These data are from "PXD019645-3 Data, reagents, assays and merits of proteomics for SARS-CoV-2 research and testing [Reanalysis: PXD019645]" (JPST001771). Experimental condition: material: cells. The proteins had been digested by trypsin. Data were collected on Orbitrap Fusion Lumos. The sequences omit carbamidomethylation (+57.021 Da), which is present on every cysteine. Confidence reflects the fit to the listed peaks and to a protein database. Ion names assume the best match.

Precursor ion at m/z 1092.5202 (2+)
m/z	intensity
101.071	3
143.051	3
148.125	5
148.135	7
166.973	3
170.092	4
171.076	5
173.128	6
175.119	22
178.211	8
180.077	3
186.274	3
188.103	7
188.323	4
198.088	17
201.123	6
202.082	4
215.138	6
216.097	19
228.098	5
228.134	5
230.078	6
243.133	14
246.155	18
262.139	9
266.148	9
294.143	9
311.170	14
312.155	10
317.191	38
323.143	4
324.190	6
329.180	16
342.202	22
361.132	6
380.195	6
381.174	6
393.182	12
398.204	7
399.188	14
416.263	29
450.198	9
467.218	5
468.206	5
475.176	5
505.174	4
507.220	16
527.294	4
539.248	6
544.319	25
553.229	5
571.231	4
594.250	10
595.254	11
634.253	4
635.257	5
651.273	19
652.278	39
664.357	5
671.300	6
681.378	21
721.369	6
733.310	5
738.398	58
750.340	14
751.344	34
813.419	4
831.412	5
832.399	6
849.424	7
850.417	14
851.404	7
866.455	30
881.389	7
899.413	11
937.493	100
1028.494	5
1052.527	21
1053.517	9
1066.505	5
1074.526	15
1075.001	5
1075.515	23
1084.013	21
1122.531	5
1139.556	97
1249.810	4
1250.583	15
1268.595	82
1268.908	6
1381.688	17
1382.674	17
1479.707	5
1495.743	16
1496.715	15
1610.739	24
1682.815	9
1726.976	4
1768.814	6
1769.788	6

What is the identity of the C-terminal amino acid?
Arginine, i.e. R.

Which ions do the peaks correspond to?
y1 (175.12); y2 (246.16); y3 (317.19); y4 (416.26); y5 (544.32); y6 (681.38); y7 (738.40); y8 (866.46); y9 (937.49); y10 (1052.53); y11 (1139.56); y12 (1268.60); y13 (1381.69); y15 (1610.74); y17 (1768.81); y20++ (1028.49); b2 (216.10); b3 (329.18); y5-NH3 (527.29); y6-NH3 (664.36); y7-NH3 (721.37); y8-NH3 (849.42); y11-NH3 (1122.53); y12-H2O (1250.58); y16-H2O++ (832.40); b2-H2O (198.09); b3-H2O (311.17); b3-NH3 (312.16); b4-H2O (398.20); b4-NH3 (399.19); b7-H2O (671.30); b9-NH3 (899.41); a1 (101.07); a2 (188.10); precursor-NH3++ (1084.01); internal SL-CO (173.13); internal SL (201.12); internal DN-CO (202.08); internal LE-CO (215.14); internal NL (228.13); internal DN (230.08); internal LE (243.13); internal QGH (323.14); internal SSAD (361.13)

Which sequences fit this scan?
QSLSSADNLESDAQGHQVAAR (99%)

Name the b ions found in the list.
b2 and b3.

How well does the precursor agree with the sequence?
The error is +2.5 ppm relative to the theoretical m/z of 1092.5174.

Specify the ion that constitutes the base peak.
At m/z 937.493 the ion is y9, which denotes the last 9 residues (AQGHQVAAR), charge 1+.

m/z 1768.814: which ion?
The identity of the m/z 1768.814 peak is y17: the last 17 residues (SADNLESDAQGHQVAAR), charge 1+.